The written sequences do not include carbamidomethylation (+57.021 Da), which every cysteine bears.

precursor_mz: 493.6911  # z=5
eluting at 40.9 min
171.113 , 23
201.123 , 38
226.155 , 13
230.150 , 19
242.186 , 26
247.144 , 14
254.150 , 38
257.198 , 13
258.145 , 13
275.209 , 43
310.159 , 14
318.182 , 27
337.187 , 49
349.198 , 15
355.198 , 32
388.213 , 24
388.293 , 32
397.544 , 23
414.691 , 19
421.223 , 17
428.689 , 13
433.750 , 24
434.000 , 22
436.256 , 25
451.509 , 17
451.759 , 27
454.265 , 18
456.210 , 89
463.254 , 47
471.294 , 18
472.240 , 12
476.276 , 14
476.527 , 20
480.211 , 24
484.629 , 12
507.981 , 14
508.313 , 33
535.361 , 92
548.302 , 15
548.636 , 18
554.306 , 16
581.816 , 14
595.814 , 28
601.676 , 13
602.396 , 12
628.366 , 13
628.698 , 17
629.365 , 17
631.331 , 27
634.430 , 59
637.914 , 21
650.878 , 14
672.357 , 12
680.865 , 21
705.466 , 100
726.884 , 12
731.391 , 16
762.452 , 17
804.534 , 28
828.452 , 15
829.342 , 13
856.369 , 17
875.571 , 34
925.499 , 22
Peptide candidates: {"PGVTVKDIDQHAVTKAVAVFLKK": "99%"}
Mods: none | Calculated monoisotopic mass: 2463.4213 Da | Precursor mass error: -0.9 ppm | Share of listed intensity explained: 67% | Cleavages seen: 18 of 22 | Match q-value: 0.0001 | Precursor neutral mass: 2463.419 Da | Order not shown by the fragments: P1-V3, I8-D9
Identified fragments:
171.113 , 23 [int AV]
201.123 , 38 [int VT]
226.155 , 13 [a3+]
230.150 , 19 [int TK]
242.186 , 26 [int LK]
247.144 , 14 [int VF]
254.150 , 38 [b3+]
257.198 , 13 [y2-H2O+]
258.145 , 13 [int GVT]
275.209 , 43 [y2+]
310.159 , 14 [unknown]
318.182 , 27 [int AVF]
337.187 , 49 [b4-H2O+]
349.198 , 15 [b7++]
355.198 , 32 [b4+]
388.213 , 24 [unknown]
388.293 , 32 [y3+]
397.544 , 23 [b11+++]
414.691 , 19 [unknown]
421.223 , 17 [b12+++]
428.689 , 13 [unknown]
433.750 , 24 [unknown]
434.000 , 22 [unknown]
436.256 , 25 [b5-H2O+]
451.509 , 17 [unknown]
451.759 , 27 [unknown]
454.265 , 18 [b5+]
456.210 , 89 [unknown]
463.254 , 47 [b9++]
471.294 , 18 [y13+++]
472.240 , 12 [int KDID]
476.276 , 14 [unknown]
476.527 , 20 [unknown]
480.211 , 24 [unknown]
484.629 , 12 [unknown]
507.981 , 14 [unknown]
508.313 , 33 [unknown]
535.361 , 92 [y4+]
548.302 , 15 [unknown]
548.636 , 18 [unknown]
554.306 , 16 [b16+++]
581.816 , 14 [unknown]
595.814 , 28 [b11++]
601.676 , 13 [unknown]
602.396 , 12 [y11++]
628.366 , 13 [y17+++]
628.698 , 17 [y17+++ isotope]
629.365 , 17 [unknown]
631.331 , 27 [b12++]
634.430 , 59 [y5+]
637.914 , 21 [y12++]
650.878 , 14 [unknown]
672.357 , 12 [b13-NH3++]
680.865 , 21 [b13++]
705.466 , 100 [y6+]
726.884 , 12 [unknown]
731.391 , 16 [b14++]
762.452 , 17 [unknown]
804.534 , 28 [y7+]
828.452 , 15 [unknown]
829.342 , 13 [unknown]
856.369 , 17 [unknown]
875.571 , 34 [y8+]
925.499 , 22 [b9+]

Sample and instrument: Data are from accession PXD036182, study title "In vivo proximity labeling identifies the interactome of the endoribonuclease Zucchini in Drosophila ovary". The sample material stems from Drosophila melanogaster. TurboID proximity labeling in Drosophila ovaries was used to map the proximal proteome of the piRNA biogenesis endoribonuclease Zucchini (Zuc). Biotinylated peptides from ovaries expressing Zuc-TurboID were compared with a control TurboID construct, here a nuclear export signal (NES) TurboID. Recorded for this sample: material: ovary; genotype: transgenic Zucchini-TurboID; treatment: bait: Zucchini-TurboID; extract: streptavidin-enriched biotinylated peptides. enzyme=trypsin. Tandem mass spectra were obtained on Orbitrap Eclipse by means of HCD fragmentation.